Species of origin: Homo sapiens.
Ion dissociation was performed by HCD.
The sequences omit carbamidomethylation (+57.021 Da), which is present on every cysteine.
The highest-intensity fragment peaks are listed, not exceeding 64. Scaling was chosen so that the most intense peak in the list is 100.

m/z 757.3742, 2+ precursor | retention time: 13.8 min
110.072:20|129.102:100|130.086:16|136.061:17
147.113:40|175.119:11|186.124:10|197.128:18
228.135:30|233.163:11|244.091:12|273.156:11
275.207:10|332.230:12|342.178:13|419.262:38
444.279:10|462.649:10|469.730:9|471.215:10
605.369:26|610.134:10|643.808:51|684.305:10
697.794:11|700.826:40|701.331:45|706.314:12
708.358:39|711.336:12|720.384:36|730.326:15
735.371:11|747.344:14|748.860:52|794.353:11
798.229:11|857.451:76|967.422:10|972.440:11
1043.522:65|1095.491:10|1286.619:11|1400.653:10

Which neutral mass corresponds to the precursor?
1512.734 Da, where the mass equals 2 times (m/z − 1.00728).

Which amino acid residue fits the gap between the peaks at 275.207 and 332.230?
The separation is 57.023, consistent with glycine (G) at residue mass 57.021.

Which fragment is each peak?
147.113 -> y1 +K; 275.207 -> y2 +K; 332.230 -> y3 +G; 419.262 -> y4 +S; 605.369 -> y6 +SV; 720.384 -> y7 +D; 857.451 -> y8 +H; 1043.522 -> y9 +W; 1286.619 -> y11 +NE; 643.808 -> y11++; 1400.653 -> y12 +N; 700.826 -> y12++; 228.135 -> b2 +IN; 342.178 -> b3 +N; 471.215 -> b4 +E; 794.353 -> b6 +WH; 1095.491 -> b9 +DSV; 129.102 -> y1-H2O; 130.086 -> y1-NH3; 748.860 -> prec-NH3++; 186.124 -> internal GK; 244.091 -> internal NE; 273.156 -> internal SGK; 110.072 -> immonium H; 701.331 -> y12++ 13C

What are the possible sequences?
INNEWHDSVSGKK
P(correct): 0.99

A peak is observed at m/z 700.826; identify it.
The ion y12++ accounts for m/z 700.826: the last 12 residues (NNEWHDSVSGKK), charge 2+.

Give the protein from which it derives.
Aldehyde dehydrogenase 1A1 (ALDH1A1, P00352), residues 25 to 37.

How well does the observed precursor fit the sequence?
The calculated m/z equals 757.3733; accordingly, the error equals +1.2 ppm.

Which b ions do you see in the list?
b2, b3, b4, b6 and b9.